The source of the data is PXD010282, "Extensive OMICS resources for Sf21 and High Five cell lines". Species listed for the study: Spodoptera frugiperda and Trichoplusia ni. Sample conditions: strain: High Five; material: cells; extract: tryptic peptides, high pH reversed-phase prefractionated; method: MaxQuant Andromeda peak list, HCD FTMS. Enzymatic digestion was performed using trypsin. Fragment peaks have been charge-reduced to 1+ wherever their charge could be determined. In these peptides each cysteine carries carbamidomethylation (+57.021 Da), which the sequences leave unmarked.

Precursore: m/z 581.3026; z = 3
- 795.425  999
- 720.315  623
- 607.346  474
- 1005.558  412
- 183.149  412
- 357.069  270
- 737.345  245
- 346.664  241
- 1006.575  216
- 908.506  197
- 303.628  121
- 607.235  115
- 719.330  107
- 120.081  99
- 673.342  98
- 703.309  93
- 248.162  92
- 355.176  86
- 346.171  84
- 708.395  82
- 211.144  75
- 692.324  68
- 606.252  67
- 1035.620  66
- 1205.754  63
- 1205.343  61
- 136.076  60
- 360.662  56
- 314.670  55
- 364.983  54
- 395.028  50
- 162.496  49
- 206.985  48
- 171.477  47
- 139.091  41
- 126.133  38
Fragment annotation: 248.162 (y2); 607.346 (y5); 708.395 (y6); 795.425 (y7); 908.506 (y8); 1005.558 (y9); 737.345 (b7); 606.252 (b6-18); 607.235 (b6-17); 303.628 (b6-18^2); 673.342 (b7-64); 719.330 (b7-18); 720.315 (b7-17); 360.662 (b7-17^2); 183.149 (LP-28 internal); 211.144 (LP internal); 136.076 (imm Y)
Best match: QGPM(+15.99)HGLPISTPYVTK, very likely, 90%
Mods: oxidation on M4
Formula: C78H124N20O23S
Theoretical neutral mass: 1740.8869 Da
Precursor error: -0.5 ppm
Matched intensity: 71%
Bonds covered: 6 of 15
Observed mass: 1740.886 Da